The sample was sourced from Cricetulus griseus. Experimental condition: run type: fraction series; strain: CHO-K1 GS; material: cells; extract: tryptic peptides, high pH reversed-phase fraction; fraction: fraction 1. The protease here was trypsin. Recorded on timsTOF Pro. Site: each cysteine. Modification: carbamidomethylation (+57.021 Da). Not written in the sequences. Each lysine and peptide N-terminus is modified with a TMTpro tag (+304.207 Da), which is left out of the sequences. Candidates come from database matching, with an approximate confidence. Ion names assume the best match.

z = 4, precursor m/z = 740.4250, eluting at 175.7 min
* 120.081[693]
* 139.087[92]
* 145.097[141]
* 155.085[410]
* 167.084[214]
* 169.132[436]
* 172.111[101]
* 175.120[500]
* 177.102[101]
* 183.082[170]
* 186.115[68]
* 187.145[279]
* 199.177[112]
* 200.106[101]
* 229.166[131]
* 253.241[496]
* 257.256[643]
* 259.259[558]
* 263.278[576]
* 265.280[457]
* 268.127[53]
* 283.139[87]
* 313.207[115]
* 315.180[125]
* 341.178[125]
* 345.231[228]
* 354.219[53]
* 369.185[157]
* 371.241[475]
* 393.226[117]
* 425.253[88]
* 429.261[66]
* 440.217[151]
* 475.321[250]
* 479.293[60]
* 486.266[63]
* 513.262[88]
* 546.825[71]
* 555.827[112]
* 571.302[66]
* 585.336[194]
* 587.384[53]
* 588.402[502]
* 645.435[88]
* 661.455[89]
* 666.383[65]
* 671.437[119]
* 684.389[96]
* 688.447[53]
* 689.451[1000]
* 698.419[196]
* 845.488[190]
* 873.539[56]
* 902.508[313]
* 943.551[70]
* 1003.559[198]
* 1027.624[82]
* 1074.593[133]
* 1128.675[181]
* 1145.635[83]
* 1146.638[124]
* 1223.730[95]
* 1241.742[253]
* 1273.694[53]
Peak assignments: y1 175.120 | y3 371.241 | y4 486.266 | y5 585.336 | y6 698.419 | y7 845.488 | y8 902.508 | y9 1003.559 | y10 1074.593 | y11 1145.635 | y12 1273.694 | b2 475.321 | b3 588.402 | b4 689.451 | b6 873.539 | y3-NH3 354.219 | b4-H2O 671.437 | b8-H2O 1027.624 | b10-H2O 1241.742 | a4 661.455 | F immonium 120.081
Call: GLLTPSTATLLLEAQAATGFLVDPVR
Estimated probability: 0.99
Chemical formula: C128[13C]7H225N31[15N]2O40 | Calculated monoisotopic mass: 2957.6762 Da | Mass error: -1.8 ppm | Cleavages seen: 15 of 25 | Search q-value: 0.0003 | Precursor neutral mass: 2957.671 Da